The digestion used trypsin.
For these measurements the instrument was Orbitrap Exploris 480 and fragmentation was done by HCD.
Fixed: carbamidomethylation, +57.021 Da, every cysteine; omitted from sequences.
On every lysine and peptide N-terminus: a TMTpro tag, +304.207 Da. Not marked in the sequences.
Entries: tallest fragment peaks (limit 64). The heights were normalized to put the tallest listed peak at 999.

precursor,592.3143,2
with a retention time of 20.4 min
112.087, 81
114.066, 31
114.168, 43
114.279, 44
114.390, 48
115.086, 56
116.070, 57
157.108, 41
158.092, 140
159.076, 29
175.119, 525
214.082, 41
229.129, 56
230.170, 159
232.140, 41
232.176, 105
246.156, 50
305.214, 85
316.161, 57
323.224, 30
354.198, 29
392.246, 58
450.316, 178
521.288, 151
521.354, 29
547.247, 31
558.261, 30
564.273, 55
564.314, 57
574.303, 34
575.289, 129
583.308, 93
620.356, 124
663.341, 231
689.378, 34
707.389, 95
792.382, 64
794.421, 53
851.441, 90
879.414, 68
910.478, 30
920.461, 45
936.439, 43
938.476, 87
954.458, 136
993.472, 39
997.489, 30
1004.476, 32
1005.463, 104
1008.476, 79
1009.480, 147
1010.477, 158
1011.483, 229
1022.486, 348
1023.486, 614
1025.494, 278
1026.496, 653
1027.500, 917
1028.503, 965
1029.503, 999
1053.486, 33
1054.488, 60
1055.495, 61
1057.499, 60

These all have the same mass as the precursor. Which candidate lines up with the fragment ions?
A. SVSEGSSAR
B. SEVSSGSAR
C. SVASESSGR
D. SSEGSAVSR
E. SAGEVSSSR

B: SEVSSGSAR.

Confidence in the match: firm
Ions assigned:
R-NH3 immonium	112.087
y1-H2O	157.108
y1-NH3	158.092
y1	175.119
y2-NH3	229.129
y2	246.156
tag ion	305.214
y3-NH3	316.161
b1	392.246
b2	521.288
y6-NH3	547.247
y6	564.273
precursor-H2O^2+	583.308
b3	620.356
y7	663.341
b4-H2O	689.378
b4	707.389
y8	792.382
b5	794.421
b6	851.441
a7	910.478
b7-H2O	920.461
b7	938.476